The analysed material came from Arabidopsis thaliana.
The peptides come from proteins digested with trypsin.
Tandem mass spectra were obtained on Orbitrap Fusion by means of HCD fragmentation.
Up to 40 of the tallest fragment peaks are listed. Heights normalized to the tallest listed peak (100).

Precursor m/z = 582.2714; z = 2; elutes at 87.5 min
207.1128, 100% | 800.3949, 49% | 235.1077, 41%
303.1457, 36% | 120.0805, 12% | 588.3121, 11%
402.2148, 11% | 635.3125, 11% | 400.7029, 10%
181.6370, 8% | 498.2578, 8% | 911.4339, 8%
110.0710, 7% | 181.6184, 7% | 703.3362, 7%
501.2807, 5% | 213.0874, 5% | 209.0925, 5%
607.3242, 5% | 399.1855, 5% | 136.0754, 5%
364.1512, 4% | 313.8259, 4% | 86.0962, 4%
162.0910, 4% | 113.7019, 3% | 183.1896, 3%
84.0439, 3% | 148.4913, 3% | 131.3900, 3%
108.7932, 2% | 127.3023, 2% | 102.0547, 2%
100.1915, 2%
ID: SFEPDSVVHF
Confidence: 0.99
Mods: none | Chemical formula: C54H74N12O17 | Theoretical neutral mass: 1162.5295 Da | Intensity explained: 85% | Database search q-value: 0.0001 | Neutral mass: 1162.528 Da | Specificity: one end was not made by the enzyme | Order not fixed by the main ion series: S1-F2, H9-F10
Annotated peaks: 207.11 a2, 800.39 y7, 235.11 b2, 303.15 y2, 120.08 imm F, 588.31 y5, 402.21 y3, 635.31 internal-PDSVVH, 400.70 y7²⁺, 498.26 internal-PDSVV, 911.43 y8-H2O, 110.07 imm H, 703.34 y6, 501.28 y4, 213.09 internal-PD, 399.19 internal-PDSV, 364.15 b3, 84.04 imm E-H2O, 102.05 imm E